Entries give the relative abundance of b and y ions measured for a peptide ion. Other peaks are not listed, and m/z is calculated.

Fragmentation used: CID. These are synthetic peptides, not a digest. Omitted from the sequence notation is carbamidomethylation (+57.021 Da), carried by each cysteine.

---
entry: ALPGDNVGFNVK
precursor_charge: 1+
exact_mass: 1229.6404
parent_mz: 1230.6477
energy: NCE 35
mzs: [507.293, 564.314, 663.382, 777.425, 871.431, 892.452, 949.474, 985.474, 1046.526, 1084.542, 1159.611]
intensities: [2.0, 13.0, 5.0, 30.0, 2.0, 2.0, 2.0, 2.0, 100.0, 10.0, 1.0]
label: ["y4", "y5", "y6", "y7", "b9", "y8", "y9", "b10", "y10", "b11", "y11"]

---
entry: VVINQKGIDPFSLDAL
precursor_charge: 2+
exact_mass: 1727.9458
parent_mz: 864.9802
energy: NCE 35
mzs: [312.228, 426.271, 426.769, 431.250, 484.282, 518.282, 532.809, 554.330, 588.319, 606.343, 649.859, 652.348, 665.350, 682.425, 706.401, 709.370, 739.446, 762.403, 763.914, 765.912, 799.433, 815.446, 852.530, 877.430, 967.557, 990.514, 1047.536, 1064.610, 1175.631, 1211.678, 1298.710, 1303.689, 1411.794, 1417.732, 1526.821, 1530.816]
intensities: [5.6, 2.2, 2.2, 3.4, 2.2, 9.0, 3.4, 11.2, 1.1, 5.6, 7.9, 4.5, 13.5, 14.6, 18.0, 19.1, 3.4, 86.5, 70.8, 46.1, 49.4, 6.7, 52.8, 22.5, 100.0, 3.4, 21.4, 2.2, 15.7, 24.7, 11.2, 6.7, 11.2, 14.6, 2.2, 3.4]
label: ["b3", "b4", "b8++", "y4", "b9++", "y5", "b10++", "b5", "y11++", "b11++", "b12++", "y12++", "y6", "b6", "b13++", "y13++", "b7", "y7", "b14++", "y14++", "b15++", "y15++", "b8", "y8", "b9", "y9", "y10", "b10", "y11", "b11", "b12", "y12", "b13", "y13", "b14", "y14"]

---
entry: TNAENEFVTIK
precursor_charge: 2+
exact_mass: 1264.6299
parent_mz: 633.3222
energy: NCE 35
mzs: [216.098, 260.197, 287.135, 361.245, 416.178, 460.313, 490.258, 525.777, 530.221, 582.798, 607.381, 659.263, 736.424, 806.332, 850.467, 905.400, 979.509, 1006.448, 1050.547, 1119.532]
intensities: [32.0, 8.0, 16.0, 78.0, 12.0, 27.0, 1.0, 9.0, 6.0, 11.0, 50.0, 6.0, 19.0, 5.0, 65.0, 22.0, 52.0, 4.0, 100.0, 9.0]
label: ["b2", "y2", "b3", "y3", "b4", "y4", "y8++", "y9++", "b5", "y10++", "y5", "b6", "y6", "b7", "y7", "b8", "y8", "b9", "y9", "b10"]

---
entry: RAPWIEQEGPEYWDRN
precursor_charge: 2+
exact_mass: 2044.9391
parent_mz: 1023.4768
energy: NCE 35
mzs: [289.162, 511.278, 590.268, 624.362, 647.315, 753.404, 881.463, 882.374, 909.908, 945.426, 957.450, 979.427, 1010.505, 1036.448, 1067.527, 1164.580, 1165.491, 1293.549, 1422.592, 1456.686, 1642.765, 1757.792, 1818.808, 1889.845]
intensities: [6.5, 6.5, 6.5, 9.7, 6.5, 100.0, 19.4, 6.5, 6.5, 6.5, 48.4, 41.9, 77.4, 64.5, 16.1, 3.2, 6.5, 96.8, 6.5, 19.4, 6.5, 93.6, 16.1, 3.2]
label: ["y2", "b4", "y4", "b5", "b11++", "b6", "b7", "y6", "y14++", "y15++", "b15++", "y7", "b8", "y8", "b9", "b10", "y9", "y10", "y11", "b12", "b13", "b14", "y14", "y15"]

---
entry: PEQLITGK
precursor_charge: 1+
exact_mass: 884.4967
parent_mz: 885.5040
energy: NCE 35
mzs: [305.182, 355.161, 418.266, 468.245, 531.350, 581.329, 659.409, 682.377, 739.398, 788.451]
intensities: [10.0, 79.0, 22.0, 100.0, 23.0, 92.0, 38.0, 50.0, 29.0, 8.0]
label: ["y3", "b3", "y4", "b4", "y5", "b5", "y6", "b6", "b7", "y7"]

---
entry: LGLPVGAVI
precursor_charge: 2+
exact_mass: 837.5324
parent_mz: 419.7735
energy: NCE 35
mzs: [132.102, 231.170, 284.197, 302.207, 359.229, 381.250, 458.297, 480.318, 537.340, 555.350, 608.377, 668.434, 707.445, 725.456]
intensities: [15.0, 26.0, 16.0, 6.0, 33.0, 9.0, 12.0, 36.0, 7.0, 30.0, 52.0, 1.0, 100.0, 6.0]
label: ["y1", "y2", "b3", "y3", "y4", "b4", "y5", "b5", "b6", "y6", "b7", "y7", "b8", "y8"]

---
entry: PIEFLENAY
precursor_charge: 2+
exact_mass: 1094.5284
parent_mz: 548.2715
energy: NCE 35
mzs: [182.081, 211.144, 253.118, 340.187, 367.161, 487.255, 496.204, 600.339, 609.288, 729.382, 756.356, 843.425, 914.462]
intensities: [38.8, 1.0, 12.2, 8.2, 45.9, 6.1, 24.5, 43.9, 5.1, 78.6, 14.3, 21.4, 100.0]
label: ["y1", "b2", "y2", "b3", "y3", "b4", "y4", "b5", "y5", "b6", "y6", "b7", "b8"]

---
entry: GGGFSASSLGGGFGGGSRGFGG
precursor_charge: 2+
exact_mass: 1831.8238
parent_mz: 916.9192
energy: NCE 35
mzs: [280.129, 319.140, 337.151, 406.172, 477.209, 478.223, 493.252, 506.733, 564.241, 580.284, 591.786, 635.302, 637.305, 651.273, 678.818, 694.327, 714.337, 748.847, 751.348, 757.853, 764.357, 777.358, 821.379, 831.387, 850.892, 859.898, 878.400, 879.403, 888.408, 898.417, 935.422, 955.438, 1012.460, 1069.481, 1082.490, 1139.512, 1182.565, 1196.533, 1253.555, 1269.597, 1340.587, 1356.629, 1427.666, 1496.688, 1514.698]
intensities: [1.0, 2.0, 2.0, 3.0, 7.0, 2.0, 3.0, 1.0, 3.0, 8.0, 2.0, 3.0, 9.0, 3.0, 3.0, 11.0, 4.0, 16.0, 40.0, 9.0, 17.0, 12.0, 16.0, 19.0, 30.0, 32.0, 14.0, 26.0, 11.0, 58.0, 3.0, 19.0, 26.0, 100.0, 17.0, 5.0, 35.0, 4.0, 3.0, 34.0, 2.0, 38.0, 13.0, 6.0, 8.0]
label: ["y3", "b4", "y4", "b5", "b6", "y11++", "y5", "y12++", "b7", "y6", "y14++", "y15++", "y7", "b8", "y16++", "y8", "y17++", "b18++", "y9", "y18++", "b9", "b19++", "b10", "y19++", "b20++", "y20++", "b11", "b21++", "y21++", "y10", "b12", "y11", "y12", "y13", "b13", "b14", "y14", "b15", "b16", "y15", "b17", "y16", "y17", "b18", "y18"]

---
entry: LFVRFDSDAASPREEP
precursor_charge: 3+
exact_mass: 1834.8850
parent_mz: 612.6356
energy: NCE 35
mzs: [261.160, 314.158, 357.674, 374.156, 393.193, 428.712, 490.745, 516.329, 526.264, 530.257, 561.783, 587.255, 605.299, 627.310, 663.398, 714.342, 731.875, 738.839, 778.425, 785.379, 788.374, 796.397, 856.416, 860.918, 861.908, 980.484, 1051.521, 1122.558, 1209.590]
intensities: [2.0, 5.0, 11.0, 1.0, 5.0, 2.0, 5.0, 3.0, 26.0, 4.0, 45.0, 5.0, 7.0, 31.0, 2.0, 33.0, 3.0, 1.0, 3.0, 12.0, 11.0, 4.0, 1.0, 100.0, 32.0, 3.0, 4.0, 2.0, 1.0]
label: ["b2", "y5++", "y6++", "y3", "y7++", "y8++", "b8++", "b4", "b9++", "y4", "b10++", "y11++", "b11++", "y5", "b5", "y6", "b13++", "y13++", "b6", "y7", "y14++", "b14++", "y8", "b15++", "y15++", "b8", "b9", "b10", "b11"]

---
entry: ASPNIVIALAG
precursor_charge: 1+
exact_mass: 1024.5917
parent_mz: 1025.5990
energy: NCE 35
mzs: [695.409, 766.446, 867.530, 879.530, 950.567]
intensities: [6.0, 8.0, 3.0, 47.0, 100.0]
label: ["b7", "b8", "y9", "b9", "b10"]

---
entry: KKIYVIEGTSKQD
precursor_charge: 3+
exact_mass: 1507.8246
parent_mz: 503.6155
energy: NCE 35
mzs: [185.644, 257.197, 262.103, 289.643, 316.710, 318.153, 370.281, 373.252, 382.675, 390.198, 437.773, 439.217, 466.284, 477.230, 488.751, 516.808, 533.345, 560.324, 570.283, 578.278, 624.372, 626.825, 632.413, 635.299, 688.401, 690.872, 745.497, 764.342, 874.540, 877.426, 931.561]
intensities: [3.0, 2.0, 7.0, 4.0, 6.0, 5.0, 3.0, 55.0, 11.0, 9.0, 92.0, 24.0, 23.0, 25.0, 3.0, 8.0, 5.0, 7.0, 1.0, 20.0, 31.0, 1.0, 34.0, 100.0, 51.0, 5.0, 37.0, 50.0, 9.0, 3.0, 2.0]
label: ["b3++", "b2", "y2", "y5++", "b5++", "y6++", "b3", "b6++", "y7++", "y3", "b7++", "y8++", "b8++", "y4", "y9++", "b9++", "b4", "b10++", "y10++", "y5", "b11++", "y11++", "b5", "y6", "b12++", "y12++", "b6", "y7", "b7", "y8", "b8"]

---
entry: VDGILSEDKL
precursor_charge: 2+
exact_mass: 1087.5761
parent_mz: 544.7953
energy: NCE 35
mzs: [215.103, 260.197, 272.124, 375.224, 385.208, 437.748, 479.248, 495.261, 498.292, 504.266, 585.324, 591.298, 704.383, 714.367, 817.467, 829.394, 874.488, 957.489, 989.515]
intensities: [13.0, 6.0, 12.0, 8.0, 23.0, 2.0, 18.0, 2.0, 24.0, 10.0, 3.0, 60.0, 100.0, 4.0, 4.0, 8.0, 35.0, 20.0, 7.0]
label: ["b2", "y2", "b3", "y3", "b4", "y8++", "b9++", "y9++", "b5", "y4", "b6", "y5", "y6", "b7", "y7", "b8", "y8", "b9", "y9"]

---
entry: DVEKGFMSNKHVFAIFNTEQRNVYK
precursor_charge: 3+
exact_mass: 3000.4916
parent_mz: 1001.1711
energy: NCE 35
mzs: [310.176, 344.145, 523.287, 529.262, 649.828, 676.330, 679.389, 686.838, 706.370, 760.372, 795.890, 807.447, 815.423, 852.432, 864.957, 894.403, 925.967, 933.487, 936.490, 982.988, 1008.445, 1037.537, 1054.555, 1098.071, 1136.541, 1151.580, 1163.592, 1237.126, 1240.113, 1297.134, 1298.649, 1329.684, 1372.668, 1411.733, 1428.200, 1482.770, 1629.838]
intensities: [8.7, 4.3, 4.3, 8.7, 4.3, 8.7, 13.0, 21.7, 4.3, 13.0, 26.1, 34.8, 21.7, 43.5, 17.4, 8.7, 13.0, 52.2, 17.4, 8.7, 4.3, 17.4, 21.7, 100.0, 17.4, 26.1, 95.7, 69.6, 17.4, 17.4, 56.5, 34.8, 8.7, 17.4, 30.4, 8.7, 13.0]
label: ["y2", "b3", "y4", "b5", "y10++", "b6", "y5", "b12++", "y11++", "b13++", "b14++", "y6", "y13++", "b15++", "y14++", "b8", "b16++", "y15++", "y7", "b17++", "b9", "y8", "y17++", "y18++", "b10", "y9", "y19++", "y20++", "b21++", "b22++", "y10", "y22++", "b12", "y11", "b24++", "y12", "y13"]

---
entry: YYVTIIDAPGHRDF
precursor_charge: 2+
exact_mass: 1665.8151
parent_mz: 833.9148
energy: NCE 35
mzs: [327.134, 400.196, 426.202, 437.214, 514.251, 527.250, 570.793, 574.273, 615.811, 621.317, 631.295, 640.334, 670.852, 693.862, 728.347, 751.375, 752.383, 753.418, 799.385, 868.445, 914.411, 939.482, 1027.496, 1036.535, 1093.556, 1140.580, 1230.615, 1241.627, 1340.696]
intensities: [13.0, 3.0, 7.0, 7.0, 4.0, 8.0, 3.0, 5.0, 1.0, 18.0, 7.0, 15.0, 25.0, 12.0, 100.0, 33.0, 8.0, 7.0, 100.0, 12.0, 63.0, 8.0, 94.0, 1.0, 2.0, 21.0, 6.0, 23.0, 6.0]
label: ["b2", "y7++", "b3", "y3", "y9++", "b4", "y10++", "y4", "b11++", "y11++", "y5", "b5", "y12++", "b12++", "y6", "b13++", "y13++", "b6", "y7", "b7", "y8", "b8", "y9", "b9", "b10", "y10", "b11", "y11", "y12"]